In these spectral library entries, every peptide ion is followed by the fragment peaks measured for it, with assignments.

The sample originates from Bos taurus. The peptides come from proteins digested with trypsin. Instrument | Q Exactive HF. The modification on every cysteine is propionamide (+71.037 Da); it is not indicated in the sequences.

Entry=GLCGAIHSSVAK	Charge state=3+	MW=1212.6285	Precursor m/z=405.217
84.045 / 70;
84.081 / 212 imm. K-17;
86.097 / 727 imm. L/I;
100.076 / 39;
101.071 / 59;
102.055 / 36;
104.017 / 151;
110.071 / 122 imm. H;
120.081 / 144;
127.050 / 33;
129.102 / 277 y1-18;
130.032 / 74;
130.087 / 192 y1-17;
136.076 / 97;
143.118 / 1000 a2;
143.131 / 47;
146.059 / 23;
147.059 / 285;
147.113 / 273 y1;
157.111 / 24;
157.134 / 32;
159.076 / 30;
171.113 / 135 b2;
174.055 / 45;
175.119 / 90;
187.088 / 23;
187.107 / 34 int SV;
200.138 / 24 y2-18;
202.050 / 39;
204.135 / 22;
212.967 / 113;
218.150 / 130 y2;
232.075 / 71 int CG;
262.150 / 80;
303.113 / 161 int CGA;
303.563 / 34;
303.683 / 29;
314.675 / 97 y6^2+;
371.013 / 24;
371.216 / 43 y7^2+;
377.181 / 35;
379.207 / 38 int GAIH;
387.227 / 33 y4-17;
395.714 / 27;
400.709 / 31;
426.240 / 25 y9-18^2+;
435.244 / 103 y9^2+;
443.242 / 26;
459.291 / 30;
462.252 / 69;
482.235 / 42;
490.260 / 42;
491.284 / 117 y5;
513.755 / 84 y10-17^2+;
522.269 / 135 y10^2+;
574.335 / 28;
595.322 / 27;
610.335 / 27 y6-18;
628.341 / 181 y6;
723.389 / 23;
741.417 / 49;
808.373 / 24;
826.390 / 25;
869.479 / 45 y9
Assignment confidence: confident, 99%